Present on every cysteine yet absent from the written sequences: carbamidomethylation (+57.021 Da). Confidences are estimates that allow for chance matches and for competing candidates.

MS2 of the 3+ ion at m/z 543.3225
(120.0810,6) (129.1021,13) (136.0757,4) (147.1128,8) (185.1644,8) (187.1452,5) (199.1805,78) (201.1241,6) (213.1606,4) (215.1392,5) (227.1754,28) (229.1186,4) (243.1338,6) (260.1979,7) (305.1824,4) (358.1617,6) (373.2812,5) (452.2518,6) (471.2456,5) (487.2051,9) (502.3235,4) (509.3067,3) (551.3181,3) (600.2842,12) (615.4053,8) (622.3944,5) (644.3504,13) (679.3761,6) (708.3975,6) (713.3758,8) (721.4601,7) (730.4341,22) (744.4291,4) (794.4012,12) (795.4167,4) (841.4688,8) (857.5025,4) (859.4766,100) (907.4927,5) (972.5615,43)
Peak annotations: y12 2+ = 644.35, y1-H2O = 129.10, y7 = 794.40, y1 = 147.11, a2 = 185.16, b7 = 721.46, y4 = 452.25, y13 2+ = 708.40, immonium F = 120.08, y2-NH3 = 201.12, y6 = 679.38, b6 = 622.39, y8 = 907.49, y3 = 305.18, b2 = 213.16, y5 = 551.32
Best candidate: IVKPPSVLDQVFSAK
Posterior probability: 90%
Elemental formula: C76H126N18O21
Theoretical neutral mass: 1626.9345 Da
Explained intensity: 23%
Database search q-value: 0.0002
Protein match: Ubiquitin-like modifier-activating enzyme ATG7 (ATG7, A0A8D3ATK5)
Protein positions: 183-197
Species: Scophthalmus maximus
Neutral mass: 1626.946 Da
Probably mixed in: ILEDIEILK (2+, m/z 543.33): b2 = 227.18, y2 = 260.20, y3 = 373.28, b4 = 471.25, y4 = 502.32, y5 = 615.41, b6 = 713.38, y6 = 730.43, y7 = 859.48, y8 = 972.56

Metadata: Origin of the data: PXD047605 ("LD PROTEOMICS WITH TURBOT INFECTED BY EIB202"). Organism: Scophthalmus maximus. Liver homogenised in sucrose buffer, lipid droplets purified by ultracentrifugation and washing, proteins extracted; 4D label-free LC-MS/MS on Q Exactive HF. Sample conditions: material: liver lipid droplets; time: 48 hours post-injection; treatment: PBS injection (control). Digestion: trypsin. Note that the data were acquired on Q Exactive HF with HCD fragmentation.